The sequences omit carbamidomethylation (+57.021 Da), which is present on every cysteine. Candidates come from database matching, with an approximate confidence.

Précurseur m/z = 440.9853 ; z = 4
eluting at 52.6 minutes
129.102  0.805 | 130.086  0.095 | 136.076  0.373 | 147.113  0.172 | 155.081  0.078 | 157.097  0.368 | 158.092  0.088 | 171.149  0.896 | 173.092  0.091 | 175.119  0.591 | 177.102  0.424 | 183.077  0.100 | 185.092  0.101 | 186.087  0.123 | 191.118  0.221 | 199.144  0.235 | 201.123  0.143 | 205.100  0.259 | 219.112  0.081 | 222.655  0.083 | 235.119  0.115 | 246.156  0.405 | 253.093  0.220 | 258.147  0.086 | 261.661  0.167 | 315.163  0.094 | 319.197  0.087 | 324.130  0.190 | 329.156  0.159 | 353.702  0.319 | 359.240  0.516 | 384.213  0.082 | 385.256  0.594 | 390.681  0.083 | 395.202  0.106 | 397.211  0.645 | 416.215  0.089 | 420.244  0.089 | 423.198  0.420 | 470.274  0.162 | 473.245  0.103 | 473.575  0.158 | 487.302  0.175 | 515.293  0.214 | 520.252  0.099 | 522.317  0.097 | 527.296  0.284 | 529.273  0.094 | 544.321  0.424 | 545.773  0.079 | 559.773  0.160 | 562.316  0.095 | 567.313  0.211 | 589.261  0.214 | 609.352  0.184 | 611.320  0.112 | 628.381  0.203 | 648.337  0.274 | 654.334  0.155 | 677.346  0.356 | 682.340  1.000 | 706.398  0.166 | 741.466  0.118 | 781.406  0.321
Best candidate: HDAVPHFKGEVGQLAR, 99%
Mods: none; Molecular formula: C78H121N25O22; Calculated monoisotopic mass: 1759.9118 Da; Intensity explained: 26%; Cleavages seen: 11 of 15; Neutral mass: 1759.912 Da; Order not fixed by the main ion series: H1-D2, F7-E10
Assignments: 175.119 (y1), 246.156 (y2), 359.240 (y3), 487.302 (y4), 544.321 (y5), 253.093 (b2), 324.130 (b3), 423.198 (b4), 520.252 (b5), 329.156 (b6^2+), 559.773 (b10^2+), 158.092 (y1-17), 470.274 (y4-17), 527.296 (y5-17), 395.202 (a4)

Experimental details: Sample: Nematostella vectensis. The enzyme used for digestion was trypsin. Instrument: Q Exactive; fragmentation: HCD.